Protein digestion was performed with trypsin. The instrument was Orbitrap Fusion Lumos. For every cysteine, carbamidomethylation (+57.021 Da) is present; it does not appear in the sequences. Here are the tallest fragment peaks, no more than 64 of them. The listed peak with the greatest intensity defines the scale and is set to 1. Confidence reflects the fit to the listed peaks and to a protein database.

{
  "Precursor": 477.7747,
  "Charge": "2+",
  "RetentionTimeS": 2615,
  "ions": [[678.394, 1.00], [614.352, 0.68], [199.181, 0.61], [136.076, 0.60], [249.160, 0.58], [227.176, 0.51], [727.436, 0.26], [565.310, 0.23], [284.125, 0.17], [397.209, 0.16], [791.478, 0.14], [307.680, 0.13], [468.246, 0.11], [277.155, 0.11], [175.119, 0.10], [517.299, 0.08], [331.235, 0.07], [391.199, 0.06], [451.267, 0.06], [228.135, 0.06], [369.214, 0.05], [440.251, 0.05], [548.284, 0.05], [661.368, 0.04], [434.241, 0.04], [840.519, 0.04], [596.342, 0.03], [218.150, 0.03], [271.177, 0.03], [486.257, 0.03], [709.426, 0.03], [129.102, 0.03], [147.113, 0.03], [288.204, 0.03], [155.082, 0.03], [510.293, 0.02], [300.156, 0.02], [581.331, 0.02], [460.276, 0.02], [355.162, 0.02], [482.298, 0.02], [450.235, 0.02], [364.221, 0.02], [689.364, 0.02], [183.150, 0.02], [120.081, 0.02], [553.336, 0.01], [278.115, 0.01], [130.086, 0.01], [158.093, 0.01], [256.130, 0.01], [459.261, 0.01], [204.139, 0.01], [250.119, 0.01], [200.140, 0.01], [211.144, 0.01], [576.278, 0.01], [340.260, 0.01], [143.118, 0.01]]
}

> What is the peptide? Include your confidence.
YILNYLR
Confidence: firm
Other possibilities: none close

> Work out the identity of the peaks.
- 678.394: y(5)+
- 199.181: internal IL-CO
- 136.076: immonium Y
- 249.160: a(2)+
- 227.176: internal IL
- 565.310: y(4)+
- 791.478: y(6)+
- 277.155: b(2)+
- 175.119: y(1)+
- 391.199: internal LNY
- 451.267: y(3)+
- 228.135: internal LN
- 548.284: y(4)-NH3+
- 661.368: y(5)-NH3+
- 434.241: y(3)-NH3+
- 271.177: y(2)-NH3+
- 288.204: y(2)+
- 278.115: internal NY
- 158.093: y(1)-NH3+
- 250.119: internal NY-CO
- 200.140: internal LN-CO

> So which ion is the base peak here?
Ion y(5)+ is the peak at m/z 678.394: the last 5 residues (LNYLR), charge 1+.